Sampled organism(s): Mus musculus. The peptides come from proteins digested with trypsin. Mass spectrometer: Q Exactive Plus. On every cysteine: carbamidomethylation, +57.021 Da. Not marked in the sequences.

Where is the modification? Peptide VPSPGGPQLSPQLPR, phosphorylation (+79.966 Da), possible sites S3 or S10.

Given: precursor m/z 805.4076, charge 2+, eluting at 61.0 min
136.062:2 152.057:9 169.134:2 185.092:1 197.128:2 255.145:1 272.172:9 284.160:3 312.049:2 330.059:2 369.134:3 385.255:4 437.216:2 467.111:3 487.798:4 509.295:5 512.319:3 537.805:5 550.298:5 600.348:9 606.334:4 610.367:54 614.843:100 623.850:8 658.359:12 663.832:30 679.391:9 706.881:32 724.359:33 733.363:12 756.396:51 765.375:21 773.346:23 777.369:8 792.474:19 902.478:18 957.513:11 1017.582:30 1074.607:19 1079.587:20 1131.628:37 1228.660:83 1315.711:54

It sits on S10: VPSPGGPQLS(+79.97)PQLPR. Placement on S10 fits b3 at 284.160, y12^2+ at 663.832 and y6 at 777.369; placement on S3 does not.

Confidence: firm
Labelled peaks: 272.172 -> y2; 385.255 -> y3; 610.367 -> y5; 777.369 -> y6; 663.832 -> y12^2+; 197.128 -> b2; 284.160 -> b3; 255.145 -> y2-NH3; 679.391 -> y6-H3PO4; 792.474 -> y7-H3PO4; 437.216 -> y7-NH3^2+; 1017.582 -> y9-H3PO4; 509.295 -> y9-H3PO4^2+; 1074.607 -> y10-H3PO4; 537.805 -> y10-H3PO4^2+; 1131.628 -> y11-H3PO4; 614.843 -> y12-H3PO4^2+; 1315.711 -> y13-H3PO4; 658.359 -> y13-H3PO4^2+; 706.881 -> y14-H3PO4^2+; 902.478 -> b10-H3PO4; 169.134 -> a2; 185.092 -> internal PS; 550.298 -> internal PGGPQL